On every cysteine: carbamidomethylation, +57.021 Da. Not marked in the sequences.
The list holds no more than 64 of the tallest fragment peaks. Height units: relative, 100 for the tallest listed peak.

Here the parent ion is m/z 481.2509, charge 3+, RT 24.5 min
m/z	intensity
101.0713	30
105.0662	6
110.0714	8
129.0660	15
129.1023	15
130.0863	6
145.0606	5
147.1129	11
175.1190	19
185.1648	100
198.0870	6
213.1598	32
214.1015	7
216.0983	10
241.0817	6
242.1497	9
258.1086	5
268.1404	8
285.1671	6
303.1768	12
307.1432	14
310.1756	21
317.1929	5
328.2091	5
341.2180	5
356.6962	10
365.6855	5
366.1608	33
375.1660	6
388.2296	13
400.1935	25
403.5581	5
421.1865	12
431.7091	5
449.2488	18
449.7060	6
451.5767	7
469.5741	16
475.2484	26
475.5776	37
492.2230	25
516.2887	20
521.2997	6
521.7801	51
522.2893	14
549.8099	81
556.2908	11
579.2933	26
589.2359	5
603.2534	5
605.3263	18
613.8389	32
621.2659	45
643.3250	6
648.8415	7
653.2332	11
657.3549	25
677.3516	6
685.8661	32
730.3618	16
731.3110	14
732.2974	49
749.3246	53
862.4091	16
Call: QRN(+0.98)GVRPSHFSR [near certain]
Precursor error: -1.8 ppm
Bond coverage: 4 of 11
Precursor neutral mass: 1440.731 Da
Order not fixed by the main ion series: Q1-R2, G4-R6, P7-S11
Labelled peaks:
* 101.0713 = a1
* 110.0714 = imm H
* 175.1190 = y1
* 268.1404 = b2-NH3
* 285.1671 = b2
* 356.6962 = b6 2+
* 365.6855 = y6 2+
* 400.1935 = b3
* 475.2484 = precursor-H2O 3+
* 475.5776 = precursor-NH3 3+
* 521.7801 = y9 2+
* 579.2933 = y10 2+
* 730.3618 = y6

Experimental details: Sample organism: Mus musculus. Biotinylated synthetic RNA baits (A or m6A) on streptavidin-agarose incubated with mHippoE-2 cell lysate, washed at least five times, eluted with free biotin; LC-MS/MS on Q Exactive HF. Conditions of this sample: strain: mHippoE-2; material: hippocampal cell line lysate; extract: RNA pulldown, streptavidin-agarose, biotin elution. Enzyme used for proteolysis: trypsin. Instrument for these spectra: Q Exactive HF.